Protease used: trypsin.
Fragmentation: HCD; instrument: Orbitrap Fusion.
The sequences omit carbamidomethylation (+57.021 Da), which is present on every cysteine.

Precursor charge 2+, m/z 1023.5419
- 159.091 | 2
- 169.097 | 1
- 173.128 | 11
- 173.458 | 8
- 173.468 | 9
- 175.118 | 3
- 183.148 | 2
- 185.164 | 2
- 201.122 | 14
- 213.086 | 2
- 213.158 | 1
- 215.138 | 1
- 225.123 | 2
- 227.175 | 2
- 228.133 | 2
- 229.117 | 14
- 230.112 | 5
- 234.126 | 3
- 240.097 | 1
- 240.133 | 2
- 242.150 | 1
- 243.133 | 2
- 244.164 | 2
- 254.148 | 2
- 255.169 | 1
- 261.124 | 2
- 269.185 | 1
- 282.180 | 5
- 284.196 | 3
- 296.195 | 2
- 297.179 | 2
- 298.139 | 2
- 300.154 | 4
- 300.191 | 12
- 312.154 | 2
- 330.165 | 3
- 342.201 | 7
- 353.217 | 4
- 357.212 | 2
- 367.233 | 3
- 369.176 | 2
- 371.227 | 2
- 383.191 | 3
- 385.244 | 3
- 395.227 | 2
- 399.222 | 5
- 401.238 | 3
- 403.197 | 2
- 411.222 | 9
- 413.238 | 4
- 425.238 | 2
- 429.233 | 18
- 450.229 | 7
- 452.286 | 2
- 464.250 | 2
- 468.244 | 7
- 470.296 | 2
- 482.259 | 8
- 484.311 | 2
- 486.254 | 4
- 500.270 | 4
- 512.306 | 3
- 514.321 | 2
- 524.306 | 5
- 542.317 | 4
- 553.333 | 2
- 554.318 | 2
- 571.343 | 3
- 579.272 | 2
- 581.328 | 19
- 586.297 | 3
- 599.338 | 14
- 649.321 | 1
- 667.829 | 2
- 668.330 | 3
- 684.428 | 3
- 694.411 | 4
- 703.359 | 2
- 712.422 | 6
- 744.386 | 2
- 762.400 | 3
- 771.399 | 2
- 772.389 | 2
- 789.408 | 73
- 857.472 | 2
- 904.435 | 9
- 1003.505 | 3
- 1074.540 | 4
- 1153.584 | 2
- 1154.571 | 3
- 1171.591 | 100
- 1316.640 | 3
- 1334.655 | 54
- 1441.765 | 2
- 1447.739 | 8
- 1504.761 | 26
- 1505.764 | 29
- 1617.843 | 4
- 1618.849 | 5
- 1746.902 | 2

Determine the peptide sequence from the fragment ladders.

For precursor m/z 1023.5419 and charge 2+: neutral mass 2045.069 Da.

y ladder, read from the C-terminal end, beginning with water plus a proton (19.018):
y1 175.118: +156.100 = R
y 450.229: +275.111 = a gap that may be F + Q, or K + M(+15.99), or M(+15.99) + Q (this step gives no order)
y 579.272: +129.043 = E
y 789.408: +210.136 = a gap that may be L/I + P (this step gives no order)
y 904.435: +115.027 = D
y 1003.505: +99.070 = V
y 1074.540: +71.035 = A
y 1171.591: +97.051 = P
y 1334.655: +163.064 = Y
y 1447.739: +113.084 = L/I
y 1504.761: +57.022 = G
y 1617.843: +113.082 = L/I
From the final y ion to the full peptide (MH+): 428.23 = a gap, not read here

b series read N-terminus first; origin at a proton (1.007):
b2 201.122: +200.115 = a gap that may be L/I + S, or T + V (this step gives no order)
b3 300.191: +99.069 = V
b4 429.233: +129.042 = E
b5 542.317: +113.084 = L/I
b6 599.338: +57.021 = G
b7 712.422: +113.084 = L/I

What the steps support is [200.115]VELGLYPAVD[210.136]E[275.111]R; they leave the rest open. L = Leu or Ile.

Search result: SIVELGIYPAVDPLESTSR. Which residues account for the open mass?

SI accounts for the 200.115 gap (calc. 200.116).
PL accounts for the 210.136 gap (calc. 210.137).
STS accounts for the 275.111 gap (calc. 275.112).
Total: 2045.068 Da calculated, 2045.069 Da from the precursor.

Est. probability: 0.99
Identified fragments:
1171.591	y11+
789.408	y7+
1334.655	y12+
1505.764	y14+ iso1
1504.761	y14+
581.328	b6-H2O+
429.233	b4+
201.122	b2+
599.338	b6+
229.117	internal VE
300.191	b3+
173.128	a2+
904.435	y8+
411.222	b4-H2O+
1447.739	y13+
450.229	y4+
342.201	internal IVE
712.422	b7+
524.306	b5-H2O+
282.180	b3-H2O+
1618.849	y15+ iso1
399.222	internal VELG
694.411	b7-H2O+
1617.843	y15+
300.154	internal ELG
1074.540	y10+
413.238	internal ELGI
542.317	b5+
571.343	a6+
383.191	internal PAVD
1316.640	y12-H2O+
668.330	y12++ iso1
586.297	y11++
175.118	y1+
330.165	internal LES
684.428	a7+
1003.505	y9+
401.238	a4+
284.196	internal LGI
1154.571	y11-NH3+
425.238	internal VDPL
243.133	internal EL
667.829	y12++
1153.584	y11-H2O+
312.154	internal VDP
857.472	b8-H2O+
514.321	a5+
185.164	internal IV-CO
579.272	y5+
771.399	y7-H2O+
213.086	internal DP
261.124	internal YP
225.123	internal EL-H2O
215.138	internal EL-CO
169.097	internal PA
213.158	internal IV